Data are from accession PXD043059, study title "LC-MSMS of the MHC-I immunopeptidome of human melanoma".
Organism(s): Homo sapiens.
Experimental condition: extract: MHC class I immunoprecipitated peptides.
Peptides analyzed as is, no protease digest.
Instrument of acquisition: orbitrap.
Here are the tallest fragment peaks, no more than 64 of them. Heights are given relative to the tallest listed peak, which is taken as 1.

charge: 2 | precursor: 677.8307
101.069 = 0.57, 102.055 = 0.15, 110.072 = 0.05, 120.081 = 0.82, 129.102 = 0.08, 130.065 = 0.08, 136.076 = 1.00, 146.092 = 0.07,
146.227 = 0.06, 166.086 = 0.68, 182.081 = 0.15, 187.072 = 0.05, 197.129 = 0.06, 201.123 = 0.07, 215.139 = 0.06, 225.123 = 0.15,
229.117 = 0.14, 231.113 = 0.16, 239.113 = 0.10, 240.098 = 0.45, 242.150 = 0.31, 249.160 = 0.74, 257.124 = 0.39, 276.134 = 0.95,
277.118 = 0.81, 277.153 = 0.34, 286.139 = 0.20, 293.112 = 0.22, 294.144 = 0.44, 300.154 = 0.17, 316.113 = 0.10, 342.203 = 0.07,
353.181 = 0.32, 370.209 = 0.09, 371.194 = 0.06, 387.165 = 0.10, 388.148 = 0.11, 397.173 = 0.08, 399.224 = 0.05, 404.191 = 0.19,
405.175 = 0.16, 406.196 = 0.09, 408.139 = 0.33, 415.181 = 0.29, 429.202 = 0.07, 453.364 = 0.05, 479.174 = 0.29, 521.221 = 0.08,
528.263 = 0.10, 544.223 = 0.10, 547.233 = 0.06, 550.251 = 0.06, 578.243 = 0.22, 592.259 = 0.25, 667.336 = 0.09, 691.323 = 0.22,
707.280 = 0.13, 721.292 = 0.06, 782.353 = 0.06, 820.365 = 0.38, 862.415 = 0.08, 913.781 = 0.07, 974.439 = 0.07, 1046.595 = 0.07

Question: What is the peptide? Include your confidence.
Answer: IYEDAVELQQF (99%)

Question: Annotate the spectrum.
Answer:
136.076	imm. Y
276.134	y2-H2O
120.081	imm. F
277.118	y2-NH3
249.160	a2
166.086	y1
101.069	imm. Q
294.144	y2
257.124	int. QQ
820.365	b7
277.153	b2
408.139	int. YED
353.181	int. ELQ-H2O
242.150	int. LQ
415.181	int. EDAV
479.174	int. YEDA
592.259	b5
293.112	int. YE
691.323	b6
286.139	int. DAV
404.191	y3-H2O
300.154	int. AVE
405.175	y3-NH3
102.055	imm. E
229.117	int. VE
316.113	int. EDA
370.209	int. LQQ
406.196	b3
521.221	b4
201.123	int. VE-CO
342.203	int. VEL
371.194	int. ELQ
187.072	int. DA

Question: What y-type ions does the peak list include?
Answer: y1 and y2.